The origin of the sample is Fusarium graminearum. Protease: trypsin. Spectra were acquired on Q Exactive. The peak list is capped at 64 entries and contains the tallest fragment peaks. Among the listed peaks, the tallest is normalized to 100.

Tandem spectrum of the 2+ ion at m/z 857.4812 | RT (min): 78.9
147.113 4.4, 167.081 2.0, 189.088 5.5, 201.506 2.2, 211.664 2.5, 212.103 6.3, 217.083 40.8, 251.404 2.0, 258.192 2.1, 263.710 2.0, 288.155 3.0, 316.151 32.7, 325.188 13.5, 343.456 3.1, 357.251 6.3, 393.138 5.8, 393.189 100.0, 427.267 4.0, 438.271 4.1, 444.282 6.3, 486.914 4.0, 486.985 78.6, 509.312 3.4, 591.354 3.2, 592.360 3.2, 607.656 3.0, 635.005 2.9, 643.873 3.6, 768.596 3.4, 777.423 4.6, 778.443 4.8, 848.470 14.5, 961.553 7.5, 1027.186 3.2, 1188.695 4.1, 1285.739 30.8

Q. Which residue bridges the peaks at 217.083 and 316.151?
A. A gap of 99.068 fits valine (V), residue mass 99.068.

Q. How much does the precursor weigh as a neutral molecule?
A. 1712.948 Da, from (m/z − 1.00728) × 2.

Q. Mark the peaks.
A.
  147.113 y1
  357.251 y3
  444.282 y4
  591.354 y5
  848.470 y7
  961.553 y8
  1285.739 y11
  217.083 b2
  316.151 b3
  189.088 a2
  288.155 a3
  325.188 LPN internal
  438.271 LPNL internal
  509.312 PNLIA internal

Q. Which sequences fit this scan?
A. SEVLPNLIAWFSPLK, confident

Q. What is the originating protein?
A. Uncharacterized protein (FUG_LOCUS421355, A0A2H3HCL8, Gibberella zeae), residues 102 to 116.

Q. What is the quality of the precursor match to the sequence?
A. Using the theoretical m/z of 857.4823, one obtains an error of -1.3 ppm.